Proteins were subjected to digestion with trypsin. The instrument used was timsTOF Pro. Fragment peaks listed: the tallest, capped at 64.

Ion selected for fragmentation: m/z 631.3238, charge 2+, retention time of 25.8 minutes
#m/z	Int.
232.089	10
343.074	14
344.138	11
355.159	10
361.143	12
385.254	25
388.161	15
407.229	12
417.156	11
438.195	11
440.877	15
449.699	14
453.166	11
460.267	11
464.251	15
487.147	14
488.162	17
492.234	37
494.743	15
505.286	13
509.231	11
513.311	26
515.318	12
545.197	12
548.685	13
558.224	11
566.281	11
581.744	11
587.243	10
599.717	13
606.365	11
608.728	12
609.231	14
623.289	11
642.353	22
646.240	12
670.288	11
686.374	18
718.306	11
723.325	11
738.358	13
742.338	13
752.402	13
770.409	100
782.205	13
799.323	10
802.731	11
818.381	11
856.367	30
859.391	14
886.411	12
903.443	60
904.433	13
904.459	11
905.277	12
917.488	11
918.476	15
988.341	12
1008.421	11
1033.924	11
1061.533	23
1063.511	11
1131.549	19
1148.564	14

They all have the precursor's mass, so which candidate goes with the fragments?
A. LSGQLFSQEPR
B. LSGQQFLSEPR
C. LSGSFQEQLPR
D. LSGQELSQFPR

C, peptide LSGSFQEQLPR. The counts of b and y ions that match are 2 for A, 2 for B, 7 for C and 2 for D.

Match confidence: 99%
Peak annotations: 770.409 [y6], 513.311 [y4], 385.254 [y3], 1061.533 [y9], 642.353 [y5], 1148.564 [y10], 859.391 [b8-H2O], 752.402 [y6-H2O], 917.488 [y7]